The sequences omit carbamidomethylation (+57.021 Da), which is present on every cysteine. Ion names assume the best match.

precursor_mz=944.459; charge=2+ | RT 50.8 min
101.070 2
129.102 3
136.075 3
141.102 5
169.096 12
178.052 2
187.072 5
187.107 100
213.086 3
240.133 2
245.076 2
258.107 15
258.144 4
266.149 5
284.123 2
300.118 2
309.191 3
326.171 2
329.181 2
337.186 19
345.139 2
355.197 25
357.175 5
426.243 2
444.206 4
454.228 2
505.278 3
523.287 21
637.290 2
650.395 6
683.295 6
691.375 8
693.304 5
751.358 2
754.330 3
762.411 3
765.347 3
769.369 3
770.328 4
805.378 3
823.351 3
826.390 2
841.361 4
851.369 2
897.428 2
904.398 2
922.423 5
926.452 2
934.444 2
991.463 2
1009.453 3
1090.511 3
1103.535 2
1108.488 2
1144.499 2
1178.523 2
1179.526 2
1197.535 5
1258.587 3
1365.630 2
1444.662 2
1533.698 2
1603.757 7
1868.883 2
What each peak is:
187.107,y2
258.144,y3
355.197,y4
523.287,y6
691.375,y8
762.411,y9
187.072,b2
258.107,b3
357.175,b4
444.206,b5
769.369,b8
826.390,b9
897.428,b10
1197.535,b14
1365.630,b16
1533.698,b18
169.096,y2-H2O
240.133,y3-H2O
337.186,y4-H2O
751.358,b8-H2O
1108.488,b13-H2O
1179.526,b14-H2O
1444.662,b17-H2O
329.181,a4
213.086,int(PD)
266.149,int(PAP)
284.123,int(DAP)
300.118,int(SPD)
326.171,int(PDL)
454.228,int(PDLGA)
505.278,int(PAPAPA)
Peptide: DAAVSPDLGAGGDAPAPAPAPA
Confidence: almost certain
Modifications: none
Theoretical neutral mass: 1886.9010 Da
Backbone bonds with an ion: 13 of 21
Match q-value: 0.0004
Protein: Diacylglycerol O-acyltransferase 1 (Dgat1, Q9Z2A7)
Protein positions: 36-57
Residues the ladder does not order: D1-A2, P6-L8, G11-D13, P15-A16, P17-A18, P21-A22

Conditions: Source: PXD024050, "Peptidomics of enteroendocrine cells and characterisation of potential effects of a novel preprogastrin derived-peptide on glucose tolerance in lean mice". The biological source of the sample is Mus musculus. Measurement was carried out with no protease digestion. Source instrument: Q Exactive.